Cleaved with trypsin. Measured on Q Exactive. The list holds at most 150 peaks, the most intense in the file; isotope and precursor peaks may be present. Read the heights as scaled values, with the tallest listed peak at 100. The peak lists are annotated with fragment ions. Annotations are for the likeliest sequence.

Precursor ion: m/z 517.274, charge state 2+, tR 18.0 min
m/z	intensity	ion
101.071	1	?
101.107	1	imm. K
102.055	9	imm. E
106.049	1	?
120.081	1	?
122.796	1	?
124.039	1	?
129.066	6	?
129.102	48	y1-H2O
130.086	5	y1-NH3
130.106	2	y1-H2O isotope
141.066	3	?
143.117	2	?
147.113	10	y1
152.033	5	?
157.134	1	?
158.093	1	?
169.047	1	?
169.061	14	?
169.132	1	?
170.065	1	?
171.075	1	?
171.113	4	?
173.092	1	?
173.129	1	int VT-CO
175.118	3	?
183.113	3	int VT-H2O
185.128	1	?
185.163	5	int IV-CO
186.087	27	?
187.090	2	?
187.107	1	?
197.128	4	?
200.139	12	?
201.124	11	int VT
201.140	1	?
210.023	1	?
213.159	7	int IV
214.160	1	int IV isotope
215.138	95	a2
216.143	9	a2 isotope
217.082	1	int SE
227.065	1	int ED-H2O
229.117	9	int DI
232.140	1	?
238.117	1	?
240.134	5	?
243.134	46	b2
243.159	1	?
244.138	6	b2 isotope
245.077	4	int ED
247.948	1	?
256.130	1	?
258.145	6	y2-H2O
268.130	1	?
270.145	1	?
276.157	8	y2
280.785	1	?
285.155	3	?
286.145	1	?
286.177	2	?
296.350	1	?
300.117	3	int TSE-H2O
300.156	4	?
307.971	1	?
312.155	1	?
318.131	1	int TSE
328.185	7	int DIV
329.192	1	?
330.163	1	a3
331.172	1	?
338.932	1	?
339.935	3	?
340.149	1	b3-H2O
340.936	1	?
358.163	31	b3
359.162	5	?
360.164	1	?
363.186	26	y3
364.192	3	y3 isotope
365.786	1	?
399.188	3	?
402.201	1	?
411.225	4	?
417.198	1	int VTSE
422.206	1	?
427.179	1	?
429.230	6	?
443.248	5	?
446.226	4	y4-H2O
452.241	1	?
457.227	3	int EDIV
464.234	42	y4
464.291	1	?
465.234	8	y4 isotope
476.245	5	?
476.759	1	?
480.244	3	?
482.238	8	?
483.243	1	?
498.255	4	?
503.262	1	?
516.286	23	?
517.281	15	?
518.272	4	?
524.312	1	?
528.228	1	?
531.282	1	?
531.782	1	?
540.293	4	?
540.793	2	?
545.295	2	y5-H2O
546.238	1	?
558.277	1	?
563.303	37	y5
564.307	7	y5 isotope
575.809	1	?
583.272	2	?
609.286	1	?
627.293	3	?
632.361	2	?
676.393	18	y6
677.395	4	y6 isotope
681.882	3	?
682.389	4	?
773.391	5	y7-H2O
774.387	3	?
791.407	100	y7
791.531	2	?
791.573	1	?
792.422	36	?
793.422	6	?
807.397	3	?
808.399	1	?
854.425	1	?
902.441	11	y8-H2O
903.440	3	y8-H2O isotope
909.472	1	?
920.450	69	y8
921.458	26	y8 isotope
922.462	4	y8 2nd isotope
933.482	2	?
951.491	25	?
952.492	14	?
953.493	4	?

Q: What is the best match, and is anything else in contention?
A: IEDIVTSEK (0.99)

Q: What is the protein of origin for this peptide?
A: Citrate synthase 2 (citZ, P39120), residues 293 to 301.

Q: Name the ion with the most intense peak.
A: The peak at m/z 791.407 belongs to y7, i.e. the last 7 residues (DIVTSEK), charge 1+.